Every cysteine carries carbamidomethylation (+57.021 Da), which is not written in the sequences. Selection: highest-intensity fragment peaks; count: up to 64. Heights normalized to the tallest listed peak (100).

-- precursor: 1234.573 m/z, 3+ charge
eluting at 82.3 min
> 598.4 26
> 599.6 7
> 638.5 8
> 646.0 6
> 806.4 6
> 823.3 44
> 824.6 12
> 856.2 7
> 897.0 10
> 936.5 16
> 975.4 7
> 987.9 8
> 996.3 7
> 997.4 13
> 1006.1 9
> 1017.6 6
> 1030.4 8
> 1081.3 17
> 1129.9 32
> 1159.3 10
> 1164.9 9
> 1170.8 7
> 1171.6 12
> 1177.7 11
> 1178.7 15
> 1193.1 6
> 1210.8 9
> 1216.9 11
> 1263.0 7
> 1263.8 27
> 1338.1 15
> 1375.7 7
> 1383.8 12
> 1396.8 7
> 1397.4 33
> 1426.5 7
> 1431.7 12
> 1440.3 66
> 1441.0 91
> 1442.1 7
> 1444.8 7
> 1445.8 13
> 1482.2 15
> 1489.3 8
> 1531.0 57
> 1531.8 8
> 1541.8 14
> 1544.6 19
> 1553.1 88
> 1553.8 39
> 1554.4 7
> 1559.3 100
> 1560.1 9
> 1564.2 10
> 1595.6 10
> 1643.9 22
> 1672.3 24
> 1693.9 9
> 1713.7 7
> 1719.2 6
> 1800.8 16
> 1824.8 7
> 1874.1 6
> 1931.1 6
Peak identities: 598.4: y(5), 823.3: y(7), 936.5: y(8), 1170.8: y(10), 1595.6: y(13), 996.3: y(18)++, 1081.3: y(20)++, 1129.9: y(21)++, 1263.0: y(24)++, 1396.8: y(27)++, 1482.2: y(29)++, 1800.8: y(37)++, 1177.7: b(14), 1444.8: b(17), 1541.8: b(18), 997.4: b(23)++, 1193.1: b(27)++, 1383.8: b(30)++, 1440.3: b(31)++, 1553.1: b(33)++, 1713.7: b(36)++, 806.4: y(7)-NH3, 1426.5: b(17)-H2O, 987.9: b(23)-H2O++, 599.6: y(5) isotope
Proposed sequence: TGDSGPAGPP[+15.9949]GPP[+15.9949]GP[+15.9949]PGPP[+15.9949]GPPSGGYDFSFLPQPPQEK (25%); TGDSGPAGPP[+15.9949]GPP[+15.9949]GPP[+15.9949]GPPGPP[+15.9949]SGGYDFSFLPQPPQEK (10%)
Too few site-determining ions to place the modification firmly.
Precursor neutral mass: 3700.697 Da

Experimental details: The sample analysed here came from Mus musculus. The sample: strain: C57BL/6J; material: soleus muscle; treatment: hypergravity. Enzyme: trypsin. Instrument used: LTQ Orbitrap Elite. Fragment masses are of low resolution, good to about 0.5 m/z.